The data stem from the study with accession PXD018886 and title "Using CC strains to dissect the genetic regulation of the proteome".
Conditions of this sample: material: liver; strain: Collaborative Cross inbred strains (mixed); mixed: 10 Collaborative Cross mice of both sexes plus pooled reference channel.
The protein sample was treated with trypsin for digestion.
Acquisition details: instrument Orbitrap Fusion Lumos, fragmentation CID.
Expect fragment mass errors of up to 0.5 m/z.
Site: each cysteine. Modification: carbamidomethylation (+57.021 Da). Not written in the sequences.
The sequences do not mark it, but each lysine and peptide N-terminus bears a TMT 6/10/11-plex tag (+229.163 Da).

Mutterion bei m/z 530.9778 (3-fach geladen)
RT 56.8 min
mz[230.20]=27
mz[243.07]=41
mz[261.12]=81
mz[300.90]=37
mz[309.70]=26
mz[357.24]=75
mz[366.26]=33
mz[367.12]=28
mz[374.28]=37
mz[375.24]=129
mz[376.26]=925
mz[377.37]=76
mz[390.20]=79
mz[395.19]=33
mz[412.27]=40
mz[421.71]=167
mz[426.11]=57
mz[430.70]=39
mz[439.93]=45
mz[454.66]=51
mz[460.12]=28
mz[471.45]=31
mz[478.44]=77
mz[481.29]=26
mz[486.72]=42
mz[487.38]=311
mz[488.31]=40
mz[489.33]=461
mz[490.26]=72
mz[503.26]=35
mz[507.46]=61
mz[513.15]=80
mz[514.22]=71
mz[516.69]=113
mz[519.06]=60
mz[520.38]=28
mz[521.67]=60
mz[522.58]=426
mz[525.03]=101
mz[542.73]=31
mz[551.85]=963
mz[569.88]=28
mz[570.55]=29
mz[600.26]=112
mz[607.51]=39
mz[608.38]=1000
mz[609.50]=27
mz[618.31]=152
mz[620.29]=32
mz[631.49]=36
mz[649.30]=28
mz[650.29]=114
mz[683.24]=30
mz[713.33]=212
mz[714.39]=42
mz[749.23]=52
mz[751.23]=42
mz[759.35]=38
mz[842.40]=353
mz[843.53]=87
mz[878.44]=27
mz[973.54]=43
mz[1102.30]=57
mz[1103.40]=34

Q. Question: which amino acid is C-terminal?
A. Lysine, symbol K.

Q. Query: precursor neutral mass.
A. 1589.912 Da, i.e. (m/z − 1.00728) × 3.

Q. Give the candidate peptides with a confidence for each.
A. EQIIEMELK [confident, 99%]

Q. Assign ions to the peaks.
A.
357.24	b4++
375.24	y4++
376.26	y1
377.37	y1 isotope
421.71	b5++
487.38	b6++
489.33	y2
490.26	y2 isotope
525.03	prec-H2O+++
551.85	b7++
600.26	b3
608.38	b8++
618.31	y3
713.33	b4
714.39	b4 isotope
842.40	b5
843.53	b5 isotope
878.44	y5